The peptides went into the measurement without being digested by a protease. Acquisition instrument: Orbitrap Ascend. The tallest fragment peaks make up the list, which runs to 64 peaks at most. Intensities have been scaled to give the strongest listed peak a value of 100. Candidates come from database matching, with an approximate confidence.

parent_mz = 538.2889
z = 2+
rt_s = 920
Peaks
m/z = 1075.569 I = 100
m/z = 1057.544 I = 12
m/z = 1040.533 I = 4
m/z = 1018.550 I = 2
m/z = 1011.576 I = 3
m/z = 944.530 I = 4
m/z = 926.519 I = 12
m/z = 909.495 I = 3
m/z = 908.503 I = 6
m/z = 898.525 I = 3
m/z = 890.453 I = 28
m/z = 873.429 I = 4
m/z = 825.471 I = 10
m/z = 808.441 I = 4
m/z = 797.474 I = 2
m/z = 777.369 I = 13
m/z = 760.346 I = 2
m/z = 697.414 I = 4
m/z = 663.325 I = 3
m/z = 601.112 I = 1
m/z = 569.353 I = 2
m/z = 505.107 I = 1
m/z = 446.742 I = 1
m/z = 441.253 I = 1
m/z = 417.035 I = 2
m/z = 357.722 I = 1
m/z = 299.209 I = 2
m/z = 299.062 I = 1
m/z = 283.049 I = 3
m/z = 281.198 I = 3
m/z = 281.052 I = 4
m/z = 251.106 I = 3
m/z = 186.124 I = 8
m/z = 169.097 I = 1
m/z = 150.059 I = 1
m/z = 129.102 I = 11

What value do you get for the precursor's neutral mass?
1074.563 Da. Working: subtract the proton mass 1.00728 from the m/z, then multiply by 2.

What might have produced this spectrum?
- GKLNRQQTM - 0.99

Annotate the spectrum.
150.059 -> y1, 169.097 -> b2-NH3, 186.124 -> b2, 251.106 -> y2, 281.198 -> b3-H2O, 299.209 -> b3, 569.353 -> b5, 663.325 -> y5, 697.414 -> b6, 760.346 -> y6-NH3, 777.369 -> y6, 797.474 -> a7, 808.441 -> b7-NH3, 825.471 -> b7, 873.429 -> y7-NH3, 890.453 -> y7, 898.525 -> a8, 908.503 -> b8-H2O, 909.495 -> b8-NH3, 926.519 -> b8, 1018.550 -> y8, 1075.569 -> precursor

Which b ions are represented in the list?
b2, b3, b5, b6, b7 and b8.

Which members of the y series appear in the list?
y1, y2, y5, y6, y7 and y8.

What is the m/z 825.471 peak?
m/z: 825.471 | Ion: b7 | Description: the first 7 residues (GKLNRQQ), charge 1+